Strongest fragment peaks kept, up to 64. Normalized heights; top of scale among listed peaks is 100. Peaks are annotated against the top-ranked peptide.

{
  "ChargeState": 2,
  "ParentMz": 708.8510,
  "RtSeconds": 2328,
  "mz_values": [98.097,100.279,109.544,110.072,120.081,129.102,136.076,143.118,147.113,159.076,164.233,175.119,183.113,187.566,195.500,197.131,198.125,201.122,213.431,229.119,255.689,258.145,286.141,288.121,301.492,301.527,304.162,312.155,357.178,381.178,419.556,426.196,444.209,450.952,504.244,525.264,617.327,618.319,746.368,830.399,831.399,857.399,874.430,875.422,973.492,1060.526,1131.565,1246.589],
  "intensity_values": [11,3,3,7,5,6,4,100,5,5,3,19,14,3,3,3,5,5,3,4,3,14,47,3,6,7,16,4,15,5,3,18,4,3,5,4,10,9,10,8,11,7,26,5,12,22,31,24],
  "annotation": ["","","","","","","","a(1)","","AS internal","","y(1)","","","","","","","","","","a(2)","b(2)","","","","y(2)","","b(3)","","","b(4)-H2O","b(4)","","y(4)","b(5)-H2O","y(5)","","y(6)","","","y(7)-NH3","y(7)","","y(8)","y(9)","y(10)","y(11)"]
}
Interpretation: [Carbamidomethyl]-IDASVQELAEER
Assignment confidence: 85%
Runners-up: something unlisted (15%)
Mods: carbamidomethylation on the N-terminus
Chemical formula: C58H97N17O24
Monoisotopic mass: 1415.6892 Da
Precursor error: -1.3 ppm
Matched intensity: 71%
Species: Streptomyces peucetius
Residues the ladder does not order: A9-E10

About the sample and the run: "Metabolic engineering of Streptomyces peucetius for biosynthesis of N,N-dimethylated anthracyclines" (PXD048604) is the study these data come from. The sample was taken from Streptomyces peucetius subsp. caesius. The peptides result from digestion with trypsin. Mass spectrometer: Q Exactive HF. Fragmentation method: HCD.